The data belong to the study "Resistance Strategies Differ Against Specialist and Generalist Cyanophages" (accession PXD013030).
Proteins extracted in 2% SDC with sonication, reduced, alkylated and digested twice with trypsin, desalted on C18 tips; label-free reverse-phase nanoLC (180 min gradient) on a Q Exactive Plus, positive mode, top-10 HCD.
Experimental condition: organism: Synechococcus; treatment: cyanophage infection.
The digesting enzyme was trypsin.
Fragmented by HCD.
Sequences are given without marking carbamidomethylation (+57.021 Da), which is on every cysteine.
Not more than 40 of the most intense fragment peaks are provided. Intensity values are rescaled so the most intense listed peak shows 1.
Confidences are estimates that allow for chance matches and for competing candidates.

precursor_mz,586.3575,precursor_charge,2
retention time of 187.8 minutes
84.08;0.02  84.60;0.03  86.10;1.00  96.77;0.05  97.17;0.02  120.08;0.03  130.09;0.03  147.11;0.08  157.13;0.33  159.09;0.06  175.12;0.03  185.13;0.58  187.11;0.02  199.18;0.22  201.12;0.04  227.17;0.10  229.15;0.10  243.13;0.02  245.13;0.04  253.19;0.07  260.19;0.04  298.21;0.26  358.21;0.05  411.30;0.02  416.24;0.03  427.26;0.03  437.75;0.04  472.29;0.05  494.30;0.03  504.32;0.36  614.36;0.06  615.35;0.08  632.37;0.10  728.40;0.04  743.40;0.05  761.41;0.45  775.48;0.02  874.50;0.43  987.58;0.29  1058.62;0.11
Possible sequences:
* LALLEQPFIK: firm, 99%
PTMs: none | Molecular formula: C57H94N12O14 | Matched intensity: 88% | Bonds covered: 8 of 9 | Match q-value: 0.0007 | Precursor neutral mass: 1170.700 Da | Residues whose order the peaks leave open: P7-F8
Fragment ions: Imm-K-17 = 84.08, Imm-L/I = 86.10, Imm-F = 120.08, y1-17 = 130.09, y1 = 147.11, a2 = 157.13, b2 = 185.13, internal LL-28 = 199.18, internal LL = 227.17, internal LE = 243.13, internal PF = 245.13, y2 = 260.19, b3 = 298.21, internal PFI = 358.21, b4 = 411.30, internal ALLE = 427.26, y7^2+ = 437.75, y8^2+ = 494.30, y4 = 504.32, y5-17 = 615.35, y5 = 632.37, y6 = 761.41, y7 = 874.50, y8 = 987.58, y9 = 1058.62